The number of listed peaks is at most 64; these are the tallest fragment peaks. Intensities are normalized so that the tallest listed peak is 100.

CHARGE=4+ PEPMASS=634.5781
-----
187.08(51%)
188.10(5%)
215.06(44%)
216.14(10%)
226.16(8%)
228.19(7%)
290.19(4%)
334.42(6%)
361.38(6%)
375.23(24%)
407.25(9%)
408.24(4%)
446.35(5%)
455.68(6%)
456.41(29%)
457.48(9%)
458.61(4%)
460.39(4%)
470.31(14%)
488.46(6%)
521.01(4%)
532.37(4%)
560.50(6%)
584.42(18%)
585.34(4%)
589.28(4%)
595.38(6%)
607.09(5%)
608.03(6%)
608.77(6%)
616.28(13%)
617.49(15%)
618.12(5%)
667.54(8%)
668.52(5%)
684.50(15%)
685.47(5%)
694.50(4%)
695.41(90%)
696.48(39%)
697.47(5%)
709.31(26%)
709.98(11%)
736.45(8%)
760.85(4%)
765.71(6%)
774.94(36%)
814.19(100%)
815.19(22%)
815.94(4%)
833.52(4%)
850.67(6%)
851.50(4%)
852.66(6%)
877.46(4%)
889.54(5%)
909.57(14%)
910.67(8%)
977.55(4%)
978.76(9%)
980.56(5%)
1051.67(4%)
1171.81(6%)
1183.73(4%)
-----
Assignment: DVPKPM[Oxidation]PQPIDSSSPFPKDPALR, probability 0.80
Observed mass: 2534.283 Da
Interpreted peaks: [(456.41, "y4"), (521.01, "y9²⁺"), (608.03, "y11²⁺"), (709.31, "y13²⁺"), (765.71, "y14²⁺"), (814.19, "y15²⁺"), (215.06, "b2"), (684.50, "b6"), (909.57, "b8"), (560.50, "b10²⁺"), (187.08, "a2"), (457.48, "y4 M+1"), (685.47, "b6 M+1"), (910.67, "b8 M+1")]

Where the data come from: The sample originates from Rattus norvegicus. Conditions of this sample: strain: CHO; material: cells; genotype: stable expression of RNG140-GFP; treatment: anti-GFP immunoprecipitation; extract: immunoprecipitate, in-gel trypsin digest. Proteins were subjected to digestion with trypsin. The spectra were recorded on LTQ Orbitrap Elite. MS2 resolution: low (0.5 m/z tolerance).